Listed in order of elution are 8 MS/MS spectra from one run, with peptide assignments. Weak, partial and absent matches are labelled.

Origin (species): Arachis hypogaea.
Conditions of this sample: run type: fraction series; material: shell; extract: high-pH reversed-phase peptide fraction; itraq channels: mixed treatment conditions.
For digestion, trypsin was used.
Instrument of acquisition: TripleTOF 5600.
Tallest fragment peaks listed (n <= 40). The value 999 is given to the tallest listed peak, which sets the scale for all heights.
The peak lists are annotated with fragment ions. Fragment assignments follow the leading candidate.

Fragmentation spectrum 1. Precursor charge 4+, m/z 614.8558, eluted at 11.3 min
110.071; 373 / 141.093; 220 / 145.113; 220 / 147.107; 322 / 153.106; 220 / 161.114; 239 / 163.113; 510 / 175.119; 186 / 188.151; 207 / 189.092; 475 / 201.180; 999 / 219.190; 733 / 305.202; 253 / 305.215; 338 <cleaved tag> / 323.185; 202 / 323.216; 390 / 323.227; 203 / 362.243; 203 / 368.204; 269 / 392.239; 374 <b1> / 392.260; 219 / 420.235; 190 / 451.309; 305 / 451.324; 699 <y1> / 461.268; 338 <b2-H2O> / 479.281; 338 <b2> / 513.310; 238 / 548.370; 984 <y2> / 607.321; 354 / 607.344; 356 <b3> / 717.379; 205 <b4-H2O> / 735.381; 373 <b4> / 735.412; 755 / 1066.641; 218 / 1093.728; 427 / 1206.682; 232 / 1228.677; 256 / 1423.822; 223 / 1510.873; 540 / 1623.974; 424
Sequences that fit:
- (itraq8)-SSQQVLSNVDNK(itraq8)PK(itraq8)	55%
Measured neutral mass: 2455.394 Da

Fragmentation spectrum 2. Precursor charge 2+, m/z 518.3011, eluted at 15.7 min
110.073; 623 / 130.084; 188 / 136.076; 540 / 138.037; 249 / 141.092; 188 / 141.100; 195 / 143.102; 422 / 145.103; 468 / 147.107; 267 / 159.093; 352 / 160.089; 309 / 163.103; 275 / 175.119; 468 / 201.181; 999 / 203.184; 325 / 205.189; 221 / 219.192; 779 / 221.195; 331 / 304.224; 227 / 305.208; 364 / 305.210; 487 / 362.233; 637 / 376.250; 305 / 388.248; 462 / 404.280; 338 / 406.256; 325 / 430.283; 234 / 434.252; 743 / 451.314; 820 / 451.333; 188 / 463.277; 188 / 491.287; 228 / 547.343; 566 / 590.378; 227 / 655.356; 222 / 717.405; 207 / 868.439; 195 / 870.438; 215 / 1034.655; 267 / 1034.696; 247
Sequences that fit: no peptide assigned
Measured neutral mass: 1034.588 Da

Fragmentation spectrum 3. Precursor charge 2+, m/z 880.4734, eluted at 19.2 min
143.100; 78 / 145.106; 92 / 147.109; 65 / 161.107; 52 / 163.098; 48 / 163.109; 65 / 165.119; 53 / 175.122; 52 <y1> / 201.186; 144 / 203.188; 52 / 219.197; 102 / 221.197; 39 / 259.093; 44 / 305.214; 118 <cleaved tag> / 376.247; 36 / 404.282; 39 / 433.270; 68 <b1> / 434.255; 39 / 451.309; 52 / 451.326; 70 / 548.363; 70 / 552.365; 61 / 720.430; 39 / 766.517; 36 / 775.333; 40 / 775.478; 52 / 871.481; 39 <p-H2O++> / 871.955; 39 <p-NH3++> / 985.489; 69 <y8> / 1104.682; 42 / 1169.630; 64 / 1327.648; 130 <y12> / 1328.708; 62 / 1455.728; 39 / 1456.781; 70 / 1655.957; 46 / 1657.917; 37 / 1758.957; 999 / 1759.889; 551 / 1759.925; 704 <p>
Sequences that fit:
- (itraq8)-QGTAILMYTSSQR	45%
Measured neutral mass: 1758.932 Da

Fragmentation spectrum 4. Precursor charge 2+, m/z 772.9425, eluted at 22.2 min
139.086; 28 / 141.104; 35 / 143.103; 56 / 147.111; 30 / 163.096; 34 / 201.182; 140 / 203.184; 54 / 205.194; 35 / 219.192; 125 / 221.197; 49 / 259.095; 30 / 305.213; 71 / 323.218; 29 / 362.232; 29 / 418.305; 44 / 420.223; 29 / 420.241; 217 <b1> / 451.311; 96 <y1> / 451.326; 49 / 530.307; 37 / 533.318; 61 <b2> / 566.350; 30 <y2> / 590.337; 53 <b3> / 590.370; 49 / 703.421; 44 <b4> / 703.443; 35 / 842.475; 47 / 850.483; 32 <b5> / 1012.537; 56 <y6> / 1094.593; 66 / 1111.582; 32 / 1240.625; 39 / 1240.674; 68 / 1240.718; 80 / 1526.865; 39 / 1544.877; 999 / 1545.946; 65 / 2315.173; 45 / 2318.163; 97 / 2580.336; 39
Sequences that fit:
- (itraq8)-DIGIFEDK(itraq8)	90%
Explained intensity: 18% | Measured neutral mass: 1543.870 Da | Residues whose order the peaks leave open: none

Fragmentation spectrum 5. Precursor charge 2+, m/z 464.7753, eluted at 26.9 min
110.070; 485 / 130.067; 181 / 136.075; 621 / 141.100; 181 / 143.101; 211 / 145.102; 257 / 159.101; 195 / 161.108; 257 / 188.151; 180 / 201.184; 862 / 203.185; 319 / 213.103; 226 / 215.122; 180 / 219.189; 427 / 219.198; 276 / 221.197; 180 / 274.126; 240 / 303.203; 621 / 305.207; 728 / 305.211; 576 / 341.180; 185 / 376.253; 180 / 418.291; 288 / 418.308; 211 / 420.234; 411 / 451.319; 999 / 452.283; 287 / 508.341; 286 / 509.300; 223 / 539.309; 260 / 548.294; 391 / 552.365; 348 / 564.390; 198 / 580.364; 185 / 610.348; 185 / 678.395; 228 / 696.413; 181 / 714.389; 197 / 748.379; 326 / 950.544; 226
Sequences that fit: not identified
Measured neutral mass: 927.536 Da

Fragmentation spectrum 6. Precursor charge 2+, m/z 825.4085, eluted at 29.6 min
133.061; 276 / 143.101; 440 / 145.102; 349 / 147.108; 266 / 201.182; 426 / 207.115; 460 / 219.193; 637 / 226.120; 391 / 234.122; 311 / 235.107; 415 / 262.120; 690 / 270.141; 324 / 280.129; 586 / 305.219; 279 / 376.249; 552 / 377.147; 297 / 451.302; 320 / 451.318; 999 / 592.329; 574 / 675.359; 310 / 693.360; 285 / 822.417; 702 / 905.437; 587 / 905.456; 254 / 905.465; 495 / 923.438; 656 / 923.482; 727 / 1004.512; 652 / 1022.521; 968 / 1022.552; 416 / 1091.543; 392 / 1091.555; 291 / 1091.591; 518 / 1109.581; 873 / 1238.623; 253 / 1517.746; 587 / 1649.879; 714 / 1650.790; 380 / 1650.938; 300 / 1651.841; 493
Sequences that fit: no reliable match
Measured neutral mass: 1648.802 Da

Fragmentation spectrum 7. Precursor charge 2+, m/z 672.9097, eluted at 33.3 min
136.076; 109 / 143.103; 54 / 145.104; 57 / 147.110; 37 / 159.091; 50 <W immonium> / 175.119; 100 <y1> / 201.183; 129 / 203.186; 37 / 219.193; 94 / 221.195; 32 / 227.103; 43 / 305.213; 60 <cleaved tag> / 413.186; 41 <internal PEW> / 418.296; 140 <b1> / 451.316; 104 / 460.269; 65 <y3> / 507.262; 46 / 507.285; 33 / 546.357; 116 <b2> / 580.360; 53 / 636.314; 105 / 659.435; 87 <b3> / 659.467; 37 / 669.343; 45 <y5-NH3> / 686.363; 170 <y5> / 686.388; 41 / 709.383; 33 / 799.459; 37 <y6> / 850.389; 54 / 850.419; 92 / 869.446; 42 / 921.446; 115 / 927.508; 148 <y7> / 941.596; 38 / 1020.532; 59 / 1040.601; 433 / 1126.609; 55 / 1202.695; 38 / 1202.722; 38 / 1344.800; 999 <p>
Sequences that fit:
- (itraq8)-LQIPEWVR	70%
Measured neutral mass: 1343.805 Da

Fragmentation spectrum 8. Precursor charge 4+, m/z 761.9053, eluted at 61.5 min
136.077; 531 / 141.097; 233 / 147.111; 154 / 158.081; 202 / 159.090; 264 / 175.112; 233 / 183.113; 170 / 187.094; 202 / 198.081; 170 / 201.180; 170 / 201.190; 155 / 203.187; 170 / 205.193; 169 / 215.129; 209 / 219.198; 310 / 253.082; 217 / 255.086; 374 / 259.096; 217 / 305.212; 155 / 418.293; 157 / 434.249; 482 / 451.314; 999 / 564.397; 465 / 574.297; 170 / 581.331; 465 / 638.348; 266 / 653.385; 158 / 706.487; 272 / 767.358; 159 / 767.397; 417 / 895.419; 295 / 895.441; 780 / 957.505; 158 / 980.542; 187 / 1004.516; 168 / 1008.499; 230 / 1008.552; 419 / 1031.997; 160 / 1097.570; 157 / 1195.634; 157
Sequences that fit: not identified
Measured neutral mass: 3043.592 Da